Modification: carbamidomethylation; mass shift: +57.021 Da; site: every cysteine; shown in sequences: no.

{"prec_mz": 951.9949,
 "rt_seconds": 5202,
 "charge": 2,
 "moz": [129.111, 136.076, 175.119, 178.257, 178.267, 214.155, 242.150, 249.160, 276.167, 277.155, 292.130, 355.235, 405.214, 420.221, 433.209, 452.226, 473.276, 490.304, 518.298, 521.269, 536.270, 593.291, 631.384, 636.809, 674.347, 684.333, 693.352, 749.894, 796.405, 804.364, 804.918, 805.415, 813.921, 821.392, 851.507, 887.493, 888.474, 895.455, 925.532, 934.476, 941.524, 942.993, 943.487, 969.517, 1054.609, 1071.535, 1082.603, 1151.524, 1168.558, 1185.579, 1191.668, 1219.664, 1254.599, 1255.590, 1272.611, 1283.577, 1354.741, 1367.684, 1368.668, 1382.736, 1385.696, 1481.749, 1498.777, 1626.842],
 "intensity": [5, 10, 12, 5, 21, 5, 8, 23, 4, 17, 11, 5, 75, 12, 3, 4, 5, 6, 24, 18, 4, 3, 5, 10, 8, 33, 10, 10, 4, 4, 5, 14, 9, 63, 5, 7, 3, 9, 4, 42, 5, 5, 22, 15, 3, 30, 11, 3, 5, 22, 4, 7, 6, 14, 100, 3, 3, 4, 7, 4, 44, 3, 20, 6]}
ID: LYQLISNHLHYTGSTR, high, 99%
Mods: none
Formula: C85H131N25O25
Calculated monoisotopic mass: 1901.9748 Da
Bond coverage: 14 of 15
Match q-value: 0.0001
Species: Rhizobium etli
Peaks accounted for:
y(11)	1272.611
b(3)	405.214
y(7)	821.392
y(12)	1385.696
y(8)	934.476
y(6)	684.333
y(9)	1071.535
b(4)	518.298
a(2)	249.160
prec-NH3++	943.487
y(10)	1185.579
y(13)	1498.777
y(5)	521.269
b(2)	277.155
b(8)	969.517
b(14)-H2O++	805.415
y(11)-NH3	1255.590
y(4)	420.221
y(1)	175.119
internal YQ	292.130
b(9)	1082.603
y(13)++	749.894
Y immonium	136.076
y(11)++	636.809
y(12)++	693.352
y(15)++	895.455
y(14)++	813.921
internal QL	242.150
b(10)	1219.664
y(12)-NH3	1368.668
y(11)-H2O	1254.599
a(4)	490.304
y(14)	1626.842
internal QLI	355.235
y(14)-H2O++	804.918
a(8)	941.524
prec-H2O++	942.993
b(5)	631.384
y(10)-NH3	1168.558
internal QL-CO	214.155
b(11)	1382.736
y(7)-NH3	804.364
y(9)++	536.270
a(10)	1191.668
internal ISNH	452.226
y(12)-H2O	1367.684
y(2)	276.167
y(10)++	593.291
a(9)	1054.609
y(13)-NH3	1481.749

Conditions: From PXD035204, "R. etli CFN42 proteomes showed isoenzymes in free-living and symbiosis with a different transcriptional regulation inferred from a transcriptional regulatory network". The sample was prepared from Rhizobium etli CFN 42. Recorded for this sample: strain: CFN42; material: free-living cells; setting: free-living culture; time: 6 h growth; medium: minimal medium with ammonium chloride and succinate. Cleaved with trypsin. Acquisition details: instrument LTQ, fragmentation HCD.